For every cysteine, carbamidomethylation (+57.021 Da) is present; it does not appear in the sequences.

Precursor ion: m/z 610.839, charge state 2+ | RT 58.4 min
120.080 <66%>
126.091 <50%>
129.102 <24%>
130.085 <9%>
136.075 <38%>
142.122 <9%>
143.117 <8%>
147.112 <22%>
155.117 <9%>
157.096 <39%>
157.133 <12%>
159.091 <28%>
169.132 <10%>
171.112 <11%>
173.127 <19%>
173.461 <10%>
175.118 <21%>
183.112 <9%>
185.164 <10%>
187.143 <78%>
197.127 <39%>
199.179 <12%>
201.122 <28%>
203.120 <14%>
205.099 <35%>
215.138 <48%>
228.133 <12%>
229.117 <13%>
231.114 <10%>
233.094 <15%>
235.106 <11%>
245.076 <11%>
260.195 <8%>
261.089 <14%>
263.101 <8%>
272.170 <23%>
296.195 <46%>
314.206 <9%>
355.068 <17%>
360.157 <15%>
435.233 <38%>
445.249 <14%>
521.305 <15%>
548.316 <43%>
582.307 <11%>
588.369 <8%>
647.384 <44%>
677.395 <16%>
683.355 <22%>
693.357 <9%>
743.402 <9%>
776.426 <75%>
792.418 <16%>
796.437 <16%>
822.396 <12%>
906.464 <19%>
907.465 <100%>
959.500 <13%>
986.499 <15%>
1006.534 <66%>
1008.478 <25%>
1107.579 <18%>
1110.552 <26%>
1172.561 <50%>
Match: LTVMEVIYPR (prob. 0.99)
Cleavages seen: 9 of 9 | Neutral mass: 1219.663 Da
Peak labels: 907.465: y7, 187.143: a2, 776.426: y6, 1006.534: y8, 215.138: b2, 296.195: b3-H2O, 647.384: y5, 548.316: y4, 197.127: b2-H2O, 136.075: Y immonium, 435.233: y3, 201.122: TV internal, 272.170: y2, 175.118: y1, 173.127: TV-CO internal, 1107.579: y9, 360.157: VME internal, 233.094: ME-CO internal, 261.089: ME internal, 203.120: VM-CO internal, 445.249: b4, 229.117: EV internal, 231.114: VM internal, 183.112: TV-H2O internal, 314.206: b3

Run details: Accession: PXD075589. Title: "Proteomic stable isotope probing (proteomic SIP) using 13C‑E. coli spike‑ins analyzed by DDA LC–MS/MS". Conditions of this sample: organism: mouse gut microbiome with Escherichia coli spike-in; material: feces peptides spiked with E. coli peptides; treatment: 13C-labeled E. coli peptide spike-in; dose: 50 atom% 13C. Protease: trypsin. Instrument and fragmentation method: Orbitrap Fusion, HCD.